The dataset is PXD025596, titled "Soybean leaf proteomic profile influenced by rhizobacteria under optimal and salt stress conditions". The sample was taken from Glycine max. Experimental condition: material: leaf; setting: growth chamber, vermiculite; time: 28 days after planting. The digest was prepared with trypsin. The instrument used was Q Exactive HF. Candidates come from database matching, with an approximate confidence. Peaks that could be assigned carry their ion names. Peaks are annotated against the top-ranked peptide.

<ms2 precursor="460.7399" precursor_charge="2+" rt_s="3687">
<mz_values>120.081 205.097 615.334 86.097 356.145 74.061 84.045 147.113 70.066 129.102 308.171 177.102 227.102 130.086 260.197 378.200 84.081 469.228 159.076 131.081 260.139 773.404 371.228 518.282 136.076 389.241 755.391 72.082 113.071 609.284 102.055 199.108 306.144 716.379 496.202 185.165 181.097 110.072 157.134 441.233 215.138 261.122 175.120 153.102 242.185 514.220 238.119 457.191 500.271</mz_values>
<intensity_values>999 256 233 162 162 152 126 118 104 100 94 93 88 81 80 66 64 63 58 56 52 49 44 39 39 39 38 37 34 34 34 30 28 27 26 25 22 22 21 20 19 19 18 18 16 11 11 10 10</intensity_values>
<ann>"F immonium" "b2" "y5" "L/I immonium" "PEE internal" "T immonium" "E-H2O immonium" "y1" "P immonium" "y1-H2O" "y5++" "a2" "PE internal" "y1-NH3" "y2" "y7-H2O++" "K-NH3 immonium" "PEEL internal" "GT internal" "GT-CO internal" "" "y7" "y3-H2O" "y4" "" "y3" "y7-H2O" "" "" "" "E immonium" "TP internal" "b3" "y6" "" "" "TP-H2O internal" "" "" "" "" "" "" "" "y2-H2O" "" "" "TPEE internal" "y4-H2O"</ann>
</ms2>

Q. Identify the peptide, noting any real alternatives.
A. FGTPEELK [firm, 99%]

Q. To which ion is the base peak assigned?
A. m/z 120.081 is labelled F immonium, which refers to the immonium ion of phenylalanine.

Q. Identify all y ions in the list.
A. y1, y2, y3, y4, y5, y6 and y7.

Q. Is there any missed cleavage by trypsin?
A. No.

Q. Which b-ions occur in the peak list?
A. b2 and b3.